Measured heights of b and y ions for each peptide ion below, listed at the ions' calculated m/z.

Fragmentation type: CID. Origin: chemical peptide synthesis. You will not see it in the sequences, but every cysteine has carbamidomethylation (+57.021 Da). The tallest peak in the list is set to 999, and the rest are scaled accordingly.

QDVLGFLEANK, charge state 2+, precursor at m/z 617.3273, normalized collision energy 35
244.093 [100] b2+
261.156 [50] y2+
332.193 [140] y3+
343.161 [240] b3+
389.708 [40] y7++
446.250 [100] y8++
456.245 [130] b4+
461.235 [310] y4+
495.785 [420] y9++
513.267 [60] b5+
553.298 [150] y10++
574.320 [689] y5+
660.335 [70] b6+
721.388 [210] y6+
773.419 [80] b7+
778.409 [999] y7+
891.493 [470] y8+
902.462 [50] b8+
973.499 [60] b9+
990.562 [220] y9+
1087.542 [40] b10+
1105.589 [20] y10+

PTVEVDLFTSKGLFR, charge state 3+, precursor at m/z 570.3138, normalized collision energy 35
199.108 [55] b2+
298.176 [22] b3+
322.187 [11] y2+
354.214 [22] y6++
404.737 [67] y7++
427.219 [44] b4+
435.271 [22] y3+
478.272 [67] y8++
492.293 [222] y4+
526.287 [55] b5+
534.814 [377] y9++
592.327 [178] y10++
620.388 [55] y5+
641.314 [266] b6+
706.383 [733] y12++
707.420 [200] y6+
754.398 [33] b7+
755.917 [999] y13++
806.441 [488] y14++
808.468 [122] y7+
901.467 [22] b8+
955.536 [55] y8+
1068.620 [22] y9+
1183.647 [11] y10+

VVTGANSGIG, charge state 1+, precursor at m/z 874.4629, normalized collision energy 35
428.250 [40] b5+
447.220 [54] y5+
518.257 [13] y6+
542.293 [122] b6+
575.278 [54] y7+
629.325 [149] b7+
676.326 [391] y8+
686.347 [135] b8+
799.431 [999] b9+

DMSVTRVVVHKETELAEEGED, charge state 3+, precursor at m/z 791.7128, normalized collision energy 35
263.087 [13] y2+
320.109 [38] y3+
395.200 [13] b7++
444.734 [51] b8++
449.151 [63] y4+
562.798 [38] b10++
578.194 [63] y5+
625.275 [25] y11++
626.845 [89] b11++
649.231 [76] y6+
690.324 [38] b6+
691.366 [76] b12++
693.805 [76] y12++
741.890 [240] b13++
743.339 [63] y13++
762.315 [76] y7+
806.412 [139] b14++
862.954 [265] b15++
888.461 [63] b8+
891.358 [38] y8+
898.472 [658] b16++
962.993 [999] b17++
970.982 [51] y17++
987.529 [126] b9+
992.405 [25] y9+
1020.516 [51] y18++
1027.515 [948] b18++
1056.026 [594] b19++
1064.032 [164] y19++
1120.547 [164] b20++
1121.448 [38] y10+
1124.588 [76] b10+
1249.543 [25] y11+
1386.602 [25] y12+

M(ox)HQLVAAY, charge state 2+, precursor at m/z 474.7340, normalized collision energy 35
182.081 [629] y1+
253.118 [270] y2+
285.102 [10] b2+
324.155 [220] y3+
348.679 [40] b6++
384.197 [430] b7++
413.160 [30] b3+
423.224 [50] y4+
526.244 [60] b4+
625.313 [460] b5+
696.350 [390] b6+
767.387 [999] b7+